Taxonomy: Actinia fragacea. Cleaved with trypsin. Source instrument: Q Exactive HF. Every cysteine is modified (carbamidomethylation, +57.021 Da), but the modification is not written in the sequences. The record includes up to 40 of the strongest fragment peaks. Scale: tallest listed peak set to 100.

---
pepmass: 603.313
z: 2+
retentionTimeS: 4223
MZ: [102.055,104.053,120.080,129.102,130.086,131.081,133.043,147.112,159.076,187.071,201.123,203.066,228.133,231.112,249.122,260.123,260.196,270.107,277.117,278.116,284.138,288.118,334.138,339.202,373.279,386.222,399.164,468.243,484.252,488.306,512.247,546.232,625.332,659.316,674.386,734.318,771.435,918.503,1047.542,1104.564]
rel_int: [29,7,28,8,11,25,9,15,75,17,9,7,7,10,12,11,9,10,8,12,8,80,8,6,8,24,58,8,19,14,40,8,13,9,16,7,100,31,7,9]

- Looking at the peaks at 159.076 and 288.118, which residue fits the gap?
  Gap: 129.042 | Match: glutamate (E) | Residue mass: 129.043

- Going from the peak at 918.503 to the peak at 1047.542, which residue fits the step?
  The step is 129.039; glutamate (E) has residue mass 129.043 and matches it.

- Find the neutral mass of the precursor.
  Take the m/z, subtract 1.00728, multiply what remains by 2, and you get 1204.611 Da.

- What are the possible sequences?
  TGEFPWDIIK 99%

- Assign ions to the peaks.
  102.06 (immonium E) | 120.08 (immonium F) | 129.10 (y1-H2O) | 130.09 (y1-NH3) | 131.08 (a2) | 147.11 (y1) | 159.08 (b2) | 187.07 (internal GE) | 249.12 (internal EF-CO) | 260.12 (a3) | 260.20 (y2) | 270.11 (b3-H2O) | 277.12 (internal EF) | 284.14 (internal PW) | 288.12 (b3) | 334.14 (internal GEF) | 373.28 (y3) | 386.22 (y6 2+) | 399.16 (internal PWD) | 488.31 (y4) | 512.25 (internal PWDI) | 546.23 (internal FPWD) | 625.33 (internal PWDII) | 674.39 (y5) | 771.44 (y6) | 918.50 (y7) | 1047.54 (y8) | 1104.56 (y9)